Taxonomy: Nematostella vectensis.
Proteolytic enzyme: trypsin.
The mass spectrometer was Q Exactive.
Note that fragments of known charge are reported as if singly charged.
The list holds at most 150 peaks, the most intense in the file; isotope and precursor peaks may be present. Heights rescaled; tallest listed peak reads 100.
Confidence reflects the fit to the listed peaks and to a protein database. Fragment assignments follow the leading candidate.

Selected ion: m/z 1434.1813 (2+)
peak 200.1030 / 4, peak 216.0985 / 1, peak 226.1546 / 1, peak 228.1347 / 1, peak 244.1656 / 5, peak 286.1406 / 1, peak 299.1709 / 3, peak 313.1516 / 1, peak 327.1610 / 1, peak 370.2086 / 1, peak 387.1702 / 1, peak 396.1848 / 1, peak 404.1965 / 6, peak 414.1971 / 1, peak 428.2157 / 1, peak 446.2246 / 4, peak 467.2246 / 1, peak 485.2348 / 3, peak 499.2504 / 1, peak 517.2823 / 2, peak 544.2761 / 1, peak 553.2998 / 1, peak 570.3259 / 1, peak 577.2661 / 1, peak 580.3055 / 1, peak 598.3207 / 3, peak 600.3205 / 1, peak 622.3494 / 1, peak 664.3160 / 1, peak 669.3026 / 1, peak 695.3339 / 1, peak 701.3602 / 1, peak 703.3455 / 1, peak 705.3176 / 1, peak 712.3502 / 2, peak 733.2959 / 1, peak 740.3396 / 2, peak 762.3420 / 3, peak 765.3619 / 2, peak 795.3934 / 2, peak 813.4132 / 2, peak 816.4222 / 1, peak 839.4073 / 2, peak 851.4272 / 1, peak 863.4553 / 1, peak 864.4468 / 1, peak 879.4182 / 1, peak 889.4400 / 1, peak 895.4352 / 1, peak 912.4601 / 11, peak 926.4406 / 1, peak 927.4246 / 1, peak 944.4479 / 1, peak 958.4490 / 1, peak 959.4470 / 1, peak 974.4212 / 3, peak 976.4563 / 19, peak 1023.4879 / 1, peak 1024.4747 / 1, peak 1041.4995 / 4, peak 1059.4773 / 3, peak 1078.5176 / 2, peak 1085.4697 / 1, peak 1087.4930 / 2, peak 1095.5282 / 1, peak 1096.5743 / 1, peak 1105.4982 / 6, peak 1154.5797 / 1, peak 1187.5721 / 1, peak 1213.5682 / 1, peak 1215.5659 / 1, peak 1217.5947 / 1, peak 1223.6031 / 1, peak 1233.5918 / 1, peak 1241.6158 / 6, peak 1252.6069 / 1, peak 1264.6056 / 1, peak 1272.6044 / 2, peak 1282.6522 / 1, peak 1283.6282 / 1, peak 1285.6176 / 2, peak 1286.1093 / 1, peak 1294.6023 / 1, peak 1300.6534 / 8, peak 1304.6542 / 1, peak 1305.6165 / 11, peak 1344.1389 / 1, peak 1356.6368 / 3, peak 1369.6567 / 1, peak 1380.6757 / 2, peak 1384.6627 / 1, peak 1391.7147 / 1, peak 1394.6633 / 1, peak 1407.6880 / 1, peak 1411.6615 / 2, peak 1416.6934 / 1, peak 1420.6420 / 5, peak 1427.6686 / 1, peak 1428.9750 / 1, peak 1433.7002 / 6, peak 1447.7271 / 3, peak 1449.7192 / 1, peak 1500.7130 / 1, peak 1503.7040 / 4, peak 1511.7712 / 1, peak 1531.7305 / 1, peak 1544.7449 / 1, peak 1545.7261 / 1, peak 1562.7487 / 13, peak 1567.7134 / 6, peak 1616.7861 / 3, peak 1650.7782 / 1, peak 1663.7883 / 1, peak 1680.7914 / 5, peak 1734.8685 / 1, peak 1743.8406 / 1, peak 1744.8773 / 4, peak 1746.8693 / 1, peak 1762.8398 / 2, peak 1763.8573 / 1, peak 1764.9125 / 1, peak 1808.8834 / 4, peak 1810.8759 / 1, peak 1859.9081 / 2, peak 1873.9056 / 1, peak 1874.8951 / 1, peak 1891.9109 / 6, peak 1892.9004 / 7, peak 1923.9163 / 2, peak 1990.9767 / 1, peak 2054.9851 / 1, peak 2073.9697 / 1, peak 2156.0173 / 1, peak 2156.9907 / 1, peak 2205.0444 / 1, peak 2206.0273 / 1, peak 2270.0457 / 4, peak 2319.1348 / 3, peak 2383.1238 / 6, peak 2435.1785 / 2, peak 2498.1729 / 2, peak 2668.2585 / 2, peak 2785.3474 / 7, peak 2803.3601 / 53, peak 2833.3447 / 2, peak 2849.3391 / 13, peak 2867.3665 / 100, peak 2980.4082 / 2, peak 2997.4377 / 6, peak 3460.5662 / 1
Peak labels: b2+ at 200.1030; y2-H2O+ at 226.1546; y2+ at 244.1656; internal VAD at 286.1406; b3+ at 299.1709; internal PNT at 313.1516; b4+ at 370.2086; y3-NH3+ at 387.1702; y3+ at 404.1965; internal QVAD at 414.1971; b5-H2O+ at 467.2246; b5+ at 485.2348; y4+ at 517.2823; a6+ at 570.3259; b6-H2O+ at 580.3055; b6+ at 598.3207; y5-CH4SO+ at 600.3205; y5+ at 664.3160; b7-NH3+ at 695.3339; y6-CH4SO+ at 701.3602; internal PNTM(ox)LC(cam) at 733.2959; y6+ at 765.3619; b8-H2O+ at 795.3934; b8+ at 813.4132; y8-CH4SO+ at 912.4601; b9-H2O+ at 926.4406; b9-NH3+ at 927.4246; b9+ at 944.4479; y8-H2O+ at 958.4490; y8-H2O+ iso1 at 959.4470; y8+ at 976.4563; y9-CH4SO+ at 1041.4995; b10+ at 1059.4773; y18++ at 1078.5176; y9-H2O+ at 1087.4930; y9+ at 1105.4982; y10-CH4SO+ at 1154.5797; b11+ at 1187.5721; y11-CH4SO+ at 1241.6158; b12-H2O+ at 1282.6522; b12-NH3+ at 1283.6282; b12+ at 1300.6534; y11+ at 1305.6165; y12-CH4SO+ at 1356.6368; y12+ at 1420.6420; b13+ at 1447.7271; y13-CH4SO+ at 1503.7040; b14-H2O+ at 1544.7449; b14-NH3+ at 1545.7261; b14+ at 1562.7487; y13+ at 1567.7134; y14-CH4SO+ at 1616.7861; y14+ at 1680.7914; y15+ at 1808.8834; y16-CH4SO+ at 1859.9081; b17-H2O+ at 1873.9056; b17-NH3+ at 1874.8951; b17+ at 1891.9109; b17+ iso1 at 1892.9004; y16+ at 1923.9163; y18+ at 2156.0173; y19+ at 2270.0457; y20-CH4SO+ at 2319.1348; y20+ at 2383.1238; y21+ at 2498.1729; y23+ at 2668.2585; p+ at 2867.3665
Best hit: AQVADINTMDKLFDSIEPNTM(ox)LC(cam)PK
Confidence in the match: high
Close rivals: none
PTMs: oxidation on M21 and carbamidomethylation on C23
Molecular formula: C122H199N31O42S3
Intensity explained: 65%
Cleavages seen: 20 of 24
Organism: Nematostella vectensis
Measured neutral mass: 2866.348 Da